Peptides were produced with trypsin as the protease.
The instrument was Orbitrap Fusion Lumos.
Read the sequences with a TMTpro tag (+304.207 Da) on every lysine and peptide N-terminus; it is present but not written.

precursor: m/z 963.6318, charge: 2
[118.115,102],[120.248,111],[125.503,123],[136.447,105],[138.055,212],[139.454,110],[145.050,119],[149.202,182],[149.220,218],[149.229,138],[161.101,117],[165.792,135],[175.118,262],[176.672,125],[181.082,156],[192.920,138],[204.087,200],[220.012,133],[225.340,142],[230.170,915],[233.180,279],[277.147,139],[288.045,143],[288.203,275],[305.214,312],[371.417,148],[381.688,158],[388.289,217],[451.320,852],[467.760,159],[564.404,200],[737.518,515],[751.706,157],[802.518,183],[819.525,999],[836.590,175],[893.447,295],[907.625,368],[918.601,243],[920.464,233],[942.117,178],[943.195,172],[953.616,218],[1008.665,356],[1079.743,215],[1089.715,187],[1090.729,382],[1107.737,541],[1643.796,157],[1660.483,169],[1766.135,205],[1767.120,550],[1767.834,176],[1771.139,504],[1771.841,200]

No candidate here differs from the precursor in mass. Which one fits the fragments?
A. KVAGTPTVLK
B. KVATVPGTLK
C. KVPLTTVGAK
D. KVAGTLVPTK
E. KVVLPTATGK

B fits best.

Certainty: very strong, 99%
Identified fragments: 305.214 cleaved tag | 451.320 y1 | 564.404 y2 | 737.518 b1 | 819.525 y5 | 836.590 b2 | 907.625 b3 | 918.601 y6 | 1008.665 b4 | 1079.743 a5 | 1107.737 b5